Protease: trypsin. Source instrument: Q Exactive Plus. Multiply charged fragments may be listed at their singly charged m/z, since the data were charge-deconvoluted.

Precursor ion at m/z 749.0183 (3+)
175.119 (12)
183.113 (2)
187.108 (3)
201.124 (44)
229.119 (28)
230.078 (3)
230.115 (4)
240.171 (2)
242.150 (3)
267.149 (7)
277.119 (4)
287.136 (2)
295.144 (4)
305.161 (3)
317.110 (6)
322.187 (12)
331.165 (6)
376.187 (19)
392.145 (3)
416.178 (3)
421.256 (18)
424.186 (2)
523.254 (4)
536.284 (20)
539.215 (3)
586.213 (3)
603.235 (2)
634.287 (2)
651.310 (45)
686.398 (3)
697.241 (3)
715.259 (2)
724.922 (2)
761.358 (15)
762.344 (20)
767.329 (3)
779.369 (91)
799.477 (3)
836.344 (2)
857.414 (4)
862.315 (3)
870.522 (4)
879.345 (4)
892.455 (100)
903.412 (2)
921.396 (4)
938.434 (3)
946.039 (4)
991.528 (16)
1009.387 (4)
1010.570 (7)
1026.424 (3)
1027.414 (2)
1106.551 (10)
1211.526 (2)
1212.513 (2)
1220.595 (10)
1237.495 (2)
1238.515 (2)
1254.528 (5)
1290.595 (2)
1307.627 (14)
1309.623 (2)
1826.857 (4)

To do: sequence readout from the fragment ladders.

The 3+ precursor ion, m/z 749.0183, has neutral mass 2244.033 Da.

With water plus a proton (19.018) as the starting point, the y ladder from the C-terminus reads:
y1 175.119: +156.101 = R
y2 322.187: +147.068 = F
y3 421.256: +99.069 = V
y4 536.284: +115.028 = D
y5 651.310: +115.026 = D
y6 779.369: +128.059 = Q
y7 892.455: +113.086 = L/I
y8 991.528: +99.073 = V
y9 1106.551: +115.023 = D
y10 1220.595: +114.044 = N
y11 1307.627: +87.032 = S
Spacing between the final y ion and MH+: 937.41 = a gap of unknown composition

b fragments, read from the N-terminus, starting with one proton (1.007):
b2 229.119: +228.112 = perhaps D + L/I, or E + V, or M + P (order unknown)
b3 376.187: +147.068 = F
b4 523.254: +147.067 = F
b6 767.329: +244.075 = perhaps D + E, or M(+15.99) + P (order unknown)
b7 938.434: +171.105 = K(+43.01)
b? 1254.528: +316.094 = a gap of unknown composition

That gives <gap 228.112>FF<gap 244.075>K(carb)SNDVLQDDVFR; these steps do not settle the rest. L stands for leucine or isoleucine, which have the same mass.

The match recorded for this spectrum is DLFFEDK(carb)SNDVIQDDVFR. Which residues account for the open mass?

The gap of 228.112 is DL, calculated 228.111.
The gap of 244.075 is ED, calculated 244.070.
Its calculated mass is 2244.033 Da, and the precursor gives 2244.033.

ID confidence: probable
Marked peaks: y(7) at 892.455, y(6) at 779.369, y(5) at 651.310, a(2) at 201.124, b(2) at 229.119, y(4) at 536.284, y(6)-NH3 at 762.344, b(3) at 376.187, y(3) at 421.256, y(8) at 991.528, y(6)-H2O at 761.358, y(11) at 1307.627, y(1) at 175.119, y(2) at 322.187, y(9) at 1106.551, y(10) at 1220.595, internal FF-CO at 267.149, internal SND at 317.110, b(10) at 1254.528, internal FF at 295.144, internal FE at 277.119, b(7)-NH3 at 921.396, b(4) at 523.254, b(6) at 767.329, internal FFED at 539.215, y(2)-NH3 at 305.161, internal IQ at 242.150, internal ND at 230.078, internal FED at 392.145, internal EDK(carb) at 416.178, b(7) at 938.434, b(5)-H2O at 634.287, internal FFE at 424.186, y(11)-NH3 at 1290.595, b(10)-NH3 at 1237.495, internal DK(carb) at 287.136